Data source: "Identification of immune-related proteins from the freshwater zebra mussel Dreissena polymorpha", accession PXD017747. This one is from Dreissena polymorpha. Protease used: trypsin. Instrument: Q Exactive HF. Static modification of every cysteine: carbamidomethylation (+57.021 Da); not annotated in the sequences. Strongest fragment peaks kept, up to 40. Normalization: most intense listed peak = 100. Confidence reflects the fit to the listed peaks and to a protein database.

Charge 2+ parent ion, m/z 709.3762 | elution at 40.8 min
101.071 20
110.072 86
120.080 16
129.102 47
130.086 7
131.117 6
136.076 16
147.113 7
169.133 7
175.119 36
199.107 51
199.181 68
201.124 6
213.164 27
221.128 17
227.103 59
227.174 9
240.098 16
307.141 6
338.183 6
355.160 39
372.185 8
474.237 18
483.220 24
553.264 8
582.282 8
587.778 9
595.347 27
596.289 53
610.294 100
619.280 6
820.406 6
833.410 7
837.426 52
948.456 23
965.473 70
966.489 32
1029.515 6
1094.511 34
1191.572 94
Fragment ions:
101.071 imm. Q
136.076 imm. Y
175.119 y1
199.107 int. PE-CO
199.181 a2
227.103 int. PE
227.174 b2
338.183 y2
355.160 int. PEQ
372.185 int. QVGS
474.237 y8-H2O 2+
483.220 int. PEQQ
553.264 y4
582.282 int. PEQQV
587.778 y10-NH3 2+
596.289 y10 2+
610.294 y5
820.406 y7-NH3
837.426 y7
948.456 y8-NH3
965.473 y8
1094.511 y9
1191.572 y10
Top hit: IIPEQQVGSQYR (0.99)
PTMs: none | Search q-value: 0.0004 | Species: Dreissena polymorpha | Order not shown by the fragments: Q6-V7, S9-Q10